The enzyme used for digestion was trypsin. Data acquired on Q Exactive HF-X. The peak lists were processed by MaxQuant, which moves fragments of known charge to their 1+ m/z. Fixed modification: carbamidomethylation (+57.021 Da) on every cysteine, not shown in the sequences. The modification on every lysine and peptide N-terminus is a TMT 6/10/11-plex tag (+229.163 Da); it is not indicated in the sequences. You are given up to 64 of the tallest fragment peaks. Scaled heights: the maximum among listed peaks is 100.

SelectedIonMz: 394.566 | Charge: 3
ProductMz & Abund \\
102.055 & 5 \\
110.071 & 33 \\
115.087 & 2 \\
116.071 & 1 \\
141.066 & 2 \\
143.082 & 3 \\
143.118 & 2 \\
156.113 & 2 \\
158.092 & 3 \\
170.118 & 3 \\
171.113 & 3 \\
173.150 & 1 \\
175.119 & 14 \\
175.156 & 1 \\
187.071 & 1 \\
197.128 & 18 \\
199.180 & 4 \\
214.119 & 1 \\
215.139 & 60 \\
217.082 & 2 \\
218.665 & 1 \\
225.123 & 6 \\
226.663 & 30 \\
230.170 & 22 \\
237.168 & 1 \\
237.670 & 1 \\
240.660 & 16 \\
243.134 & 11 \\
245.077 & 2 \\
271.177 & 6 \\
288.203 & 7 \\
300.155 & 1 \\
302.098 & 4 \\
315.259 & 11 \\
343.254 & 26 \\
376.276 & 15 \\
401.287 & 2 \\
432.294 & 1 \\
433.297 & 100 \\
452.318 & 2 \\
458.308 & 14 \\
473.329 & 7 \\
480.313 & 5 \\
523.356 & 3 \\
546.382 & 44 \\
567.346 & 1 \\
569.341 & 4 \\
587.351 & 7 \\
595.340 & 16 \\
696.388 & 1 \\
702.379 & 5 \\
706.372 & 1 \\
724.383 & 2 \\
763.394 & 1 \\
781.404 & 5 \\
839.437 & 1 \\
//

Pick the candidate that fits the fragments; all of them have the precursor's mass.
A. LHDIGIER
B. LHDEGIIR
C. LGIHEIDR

Result: B, LHDEGIIR.

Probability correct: 99%
Peak identities:
| m/z | ion |
|---|---|
| 102.055 | E immonium |
| 110.071 | H immonium |
| 158.092 | y1-NH3 |
| 175.119 | y1 |
| 230.170 | intact tag |
| 240.660 | b2²⁺ |
| 271.177 | y2-NH3 |
| 288.203 | y2 |
| 300.155 | internal-EGI |
| 302.098 | internal-DEG |
| 315.259 | a1 |
| 343.254 | b1 |
| 401.287 | y3 |
| 452.318 | a2 |
| 458.308 | y4 |
| 480.313 | b2 |
| 567.346 | a3 |
| 569.341 | y5-H2O |
| 587.351 | y5 |
| 595.340 | b3 |
| 696.388 | a4 |
| 702.379 | y6 |
| 706.372 | b4-H2O |
| 724.383 | b4 |
| 763.394 | b5-H2O |
| 781.404 | b5 |
| 839.437 | y7 |